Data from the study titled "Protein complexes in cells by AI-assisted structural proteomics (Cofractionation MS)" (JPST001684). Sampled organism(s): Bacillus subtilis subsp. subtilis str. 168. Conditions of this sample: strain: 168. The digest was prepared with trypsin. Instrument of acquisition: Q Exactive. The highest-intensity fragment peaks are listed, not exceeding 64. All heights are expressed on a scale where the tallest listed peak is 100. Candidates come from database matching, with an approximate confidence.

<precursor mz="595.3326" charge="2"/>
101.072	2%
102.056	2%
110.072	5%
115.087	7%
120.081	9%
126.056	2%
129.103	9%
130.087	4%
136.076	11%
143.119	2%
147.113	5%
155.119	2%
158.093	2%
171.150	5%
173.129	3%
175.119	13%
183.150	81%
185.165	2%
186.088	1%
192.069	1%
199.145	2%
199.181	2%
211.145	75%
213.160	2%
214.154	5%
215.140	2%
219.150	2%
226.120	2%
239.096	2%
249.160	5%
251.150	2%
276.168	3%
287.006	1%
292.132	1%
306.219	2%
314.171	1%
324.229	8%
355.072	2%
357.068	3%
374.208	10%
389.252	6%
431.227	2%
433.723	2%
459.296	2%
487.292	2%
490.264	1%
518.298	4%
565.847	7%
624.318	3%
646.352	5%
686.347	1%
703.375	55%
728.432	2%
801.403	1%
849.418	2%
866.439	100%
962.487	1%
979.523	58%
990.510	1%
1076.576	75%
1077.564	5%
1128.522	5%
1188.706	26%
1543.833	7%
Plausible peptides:
1) LPLYGQELTR - firm
Calculated monoisotopic mass: 1188.6503 Da
Precursor mass error: +0.3 ppm
Intensity explained: 78%
Bond coverage: 9 of 9
Neutral mass: 1188.651 Da
Order taken from the database: none
Matched peaks: 101.072 imm Q, 102.056 imm E, 136.076 imm Y, 158.093 y1-NH3, 175.119 y1, 183.150 a2, 186.088 int(GQ), 211.145 b2, 215.140 int(LT), 276.168 y2, 306.219 b3-H2O, 324.229 b3, 374.208 int(PLY), 389.252 y3, 431.227 int(PLYG), 433.723 y7^2+, 459.296 a4, 487.292 b4, 490.264 y8^2+, 518.298 y4, 646.352 y5, 686.347 y6-NH3, 703.375 y6, 849.418 y7-NH3, 866.439 y7, 979.523 y8, 1076.576 y9